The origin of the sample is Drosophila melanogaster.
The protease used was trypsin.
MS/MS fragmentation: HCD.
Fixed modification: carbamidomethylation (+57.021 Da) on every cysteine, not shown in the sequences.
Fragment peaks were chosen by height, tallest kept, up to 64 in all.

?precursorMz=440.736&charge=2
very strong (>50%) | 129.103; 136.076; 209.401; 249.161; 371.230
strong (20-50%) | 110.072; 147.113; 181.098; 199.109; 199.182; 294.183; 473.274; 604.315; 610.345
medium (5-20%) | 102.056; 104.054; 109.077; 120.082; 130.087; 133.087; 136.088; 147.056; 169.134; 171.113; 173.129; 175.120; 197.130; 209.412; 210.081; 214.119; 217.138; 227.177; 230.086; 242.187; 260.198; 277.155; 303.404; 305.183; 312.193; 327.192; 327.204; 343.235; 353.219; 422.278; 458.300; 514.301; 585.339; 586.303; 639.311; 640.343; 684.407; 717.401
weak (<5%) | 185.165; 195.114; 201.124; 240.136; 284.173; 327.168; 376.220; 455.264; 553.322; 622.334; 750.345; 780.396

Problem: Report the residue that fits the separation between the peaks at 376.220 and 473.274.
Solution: Observed difference: 97.054. Matching residue: proline (P). Residue mass: 97.053.

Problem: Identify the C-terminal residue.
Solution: The residue is lysine (K).

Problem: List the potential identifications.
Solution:
  YLMPAGTK	secure

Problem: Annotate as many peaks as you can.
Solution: {"104.054": "imm(M)", "129.103": "y_1-18", "130.087": "y_1-17", "136.076": "imm(Y)", "147.113": "y_1", "249.161": "a_2", "277.155": "b_2", "305.183": "y_3", "327.168": "internal PAGT", "376.220": "y_4", "455.264": "y_5-18", "473.274": "y_5", "586.303": "y_6-18", "604.315": "y_6", "717.401": "y_7"}

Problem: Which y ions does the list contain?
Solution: y1, y3, y4, y5, y6 and y7.

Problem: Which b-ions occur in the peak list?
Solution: b2.